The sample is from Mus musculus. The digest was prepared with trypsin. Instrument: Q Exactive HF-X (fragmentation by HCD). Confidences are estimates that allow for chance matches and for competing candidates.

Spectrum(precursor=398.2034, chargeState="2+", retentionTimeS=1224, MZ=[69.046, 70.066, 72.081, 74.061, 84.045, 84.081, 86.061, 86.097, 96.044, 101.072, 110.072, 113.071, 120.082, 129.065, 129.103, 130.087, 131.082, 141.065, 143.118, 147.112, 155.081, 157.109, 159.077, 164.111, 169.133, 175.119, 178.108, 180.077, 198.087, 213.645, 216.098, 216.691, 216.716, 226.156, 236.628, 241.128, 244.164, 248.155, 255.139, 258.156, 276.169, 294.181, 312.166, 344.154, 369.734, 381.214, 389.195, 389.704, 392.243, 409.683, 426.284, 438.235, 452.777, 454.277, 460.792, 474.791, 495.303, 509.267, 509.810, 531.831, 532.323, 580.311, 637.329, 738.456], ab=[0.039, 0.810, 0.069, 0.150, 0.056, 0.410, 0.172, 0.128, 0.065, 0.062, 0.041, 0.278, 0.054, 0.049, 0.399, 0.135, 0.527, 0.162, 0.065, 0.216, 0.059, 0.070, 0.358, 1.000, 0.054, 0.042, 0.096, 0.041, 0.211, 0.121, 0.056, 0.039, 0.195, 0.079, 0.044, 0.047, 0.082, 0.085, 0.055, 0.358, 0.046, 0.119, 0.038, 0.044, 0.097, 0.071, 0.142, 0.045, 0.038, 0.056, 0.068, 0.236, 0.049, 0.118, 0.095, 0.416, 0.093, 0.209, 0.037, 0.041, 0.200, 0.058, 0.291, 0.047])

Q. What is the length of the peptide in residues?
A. Residue count: 9.

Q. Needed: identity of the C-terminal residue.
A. Lysine, i.e. K.

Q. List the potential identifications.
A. {"GTGAAGSFK": 0.99}

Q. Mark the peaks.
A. 74.061 -> immonium T | 84.081 -> immonium K-NH3 | 120.082 -> immonium F | 129.103 -> y1-H2O | 130.087 -> y1-NH3 | 131.082 -> a2 | 141.065 -> b2-H2O | 147.112 -> y1 | 159.077 -> b2 | 198.087 -> b3-H2O | 216.098 -> b3 | 255.139 -> y5++ | 276.169 -> y2-H2O | 294.181 -> y2 | 381.214 -> y3 | 389.195 -> parent-H2O++ | 438.235 -> y4 | 509.267 -> y5 | 580.311 -> y6 | 637.329 -> y7